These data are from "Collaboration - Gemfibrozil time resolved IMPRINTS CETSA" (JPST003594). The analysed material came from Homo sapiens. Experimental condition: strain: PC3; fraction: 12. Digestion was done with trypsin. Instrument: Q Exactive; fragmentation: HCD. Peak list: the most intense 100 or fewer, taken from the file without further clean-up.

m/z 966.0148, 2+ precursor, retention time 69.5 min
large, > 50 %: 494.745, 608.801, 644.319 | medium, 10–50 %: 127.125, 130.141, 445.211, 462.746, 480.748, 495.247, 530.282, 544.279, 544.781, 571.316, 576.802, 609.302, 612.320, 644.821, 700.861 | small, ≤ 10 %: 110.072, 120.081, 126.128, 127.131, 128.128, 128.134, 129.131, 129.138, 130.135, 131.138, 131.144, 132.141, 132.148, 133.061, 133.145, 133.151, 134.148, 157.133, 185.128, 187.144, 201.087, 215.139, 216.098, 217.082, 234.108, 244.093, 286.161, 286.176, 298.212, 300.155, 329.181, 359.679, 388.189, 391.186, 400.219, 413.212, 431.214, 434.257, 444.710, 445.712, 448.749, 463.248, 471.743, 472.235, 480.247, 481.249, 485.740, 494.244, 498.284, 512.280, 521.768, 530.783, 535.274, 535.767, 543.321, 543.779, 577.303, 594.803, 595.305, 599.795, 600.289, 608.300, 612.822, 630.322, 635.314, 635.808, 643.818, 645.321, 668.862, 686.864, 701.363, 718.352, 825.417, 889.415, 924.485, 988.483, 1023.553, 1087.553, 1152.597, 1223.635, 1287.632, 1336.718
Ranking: {"[TMTpro]-EHM[Oxidation]GNVVEALIALTN": "99%"}
PTMs: a TMTpro tag on the N-terminus and oxidation on M3
Formula: C77[13C]7H140N20[15N]2O27S
Precursor mass error: -0.2 ppm
Explained intensity: 58%
Bond coverage: 10 of 14
Protein: Huntingtin-interacting protein K (HYPK, Q9NX55)
Position in protein: 107-121
Taxon: Homo sapiens
Neutral mass: 1930.015 Da
Order taken from the database: G4-N5, I11-L13, T14-N15
Identified fragments:
y2+ +TN 234.11
b1+ +[TMTpro]-E 434.26
b2+ +H 571.32
b3+ +M[Oxidation] 718.35
b5+ +GN 889.42
b6+ +V 988.48
b7+ +V 1087.55
b7++ 544.28
b8++ +E 608.80
b9+ +A 1287.63
b9++ 644.32
b10++ +L 700.86
y2-H2O+ 216.10
y2-NH3+ 217.08
y3-H2O+ 329.18
y4-H2O+ 400.22
b5-CH4SO+ 825.42
b6-CH4SO+ 924.49
b7-CH4SO+ 1023.55
b7-H2O++ 535.27
b7-NH3++ 535.77
b8-CH4SO+ 1152.60
b8-H2O++ 599.80
b8-NH3++ 600.29
b9-CH4SO+ 1223.64
b9-H2O++ 635.31
b9-NH3++ 635.81
b10-CH4SO+ 1336.72
a2+ 543.32
int(AL-CO) 157.13
int(AL) 185.13
int(LT-CO) 187.14
int(EA) 201.09
int(LT) 215.14
int(ALT) 286.18
int(ALI) 298.21
int(VEA) 300.16
Imm-H 110.07
tag reporter 126.13
tag reporter 127.13
tag reporter 127.13
tag reporter 128.13
tag reporter 128.13
tag reporter 129.13
tag reporter 129.14
tag reporter 130.14
tag reporter 130.14
tag reporter 131.14
tag reporter 131.14
tag reporter 132.14
tag reporter 132.15
tag reporter 133.15
tag reporter 133.15
tag reporter 134.15
b7++ isotope 544.78
b8++ isotope 609.30
b9++ isotope 644.82
b9++ 2nd isotope 645.32
b10++ isotope 701.36